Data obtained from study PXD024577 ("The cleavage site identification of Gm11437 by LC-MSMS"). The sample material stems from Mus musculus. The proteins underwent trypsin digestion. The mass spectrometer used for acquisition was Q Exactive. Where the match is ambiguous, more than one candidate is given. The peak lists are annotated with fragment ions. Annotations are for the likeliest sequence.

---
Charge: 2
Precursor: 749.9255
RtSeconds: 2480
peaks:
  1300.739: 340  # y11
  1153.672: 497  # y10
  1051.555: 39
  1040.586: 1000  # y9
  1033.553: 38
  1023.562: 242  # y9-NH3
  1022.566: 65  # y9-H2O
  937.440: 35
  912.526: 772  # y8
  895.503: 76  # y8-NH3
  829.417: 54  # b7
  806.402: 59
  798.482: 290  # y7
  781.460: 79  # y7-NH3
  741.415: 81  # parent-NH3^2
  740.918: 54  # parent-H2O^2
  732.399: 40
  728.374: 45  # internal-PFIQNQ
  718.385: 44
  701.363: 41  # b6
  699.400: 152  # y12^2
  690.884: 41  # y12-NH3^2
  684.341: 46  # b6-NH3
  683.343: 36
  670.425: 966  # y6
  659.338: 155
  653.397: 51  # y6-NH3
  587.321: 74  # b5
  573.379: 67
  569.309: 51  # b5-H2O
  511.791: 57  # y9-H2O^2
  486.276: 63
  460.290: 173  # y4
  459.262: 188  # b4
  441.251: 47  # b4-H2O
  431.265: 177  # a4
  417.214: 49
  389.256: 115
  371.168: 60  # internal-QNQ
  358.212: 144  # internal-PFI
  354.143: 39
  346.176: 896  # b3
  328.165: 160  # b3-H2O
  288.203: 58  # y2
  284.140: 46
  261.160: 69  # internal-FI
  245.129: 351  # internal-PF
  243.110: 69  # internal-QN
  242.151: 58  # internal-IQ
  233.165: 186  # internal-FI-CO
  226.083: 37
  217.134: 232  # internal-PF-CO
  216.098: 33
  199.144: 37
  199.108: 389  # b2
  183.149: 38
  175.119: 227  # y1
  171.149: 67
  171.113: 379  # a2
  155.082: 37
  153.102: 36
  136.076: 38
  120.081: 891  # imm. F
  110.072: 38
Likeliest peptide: TPFIQNQPIATLR 99%
Mods: none
Theoretical neutral mass: 1497.8304 Da
Error: +4.1 ppm
Matched intensity: 89%
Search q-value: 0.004
Taxon: Mus musculus
Neutral mass: 1497.836 Da
Termini: one end was not made by the enzyme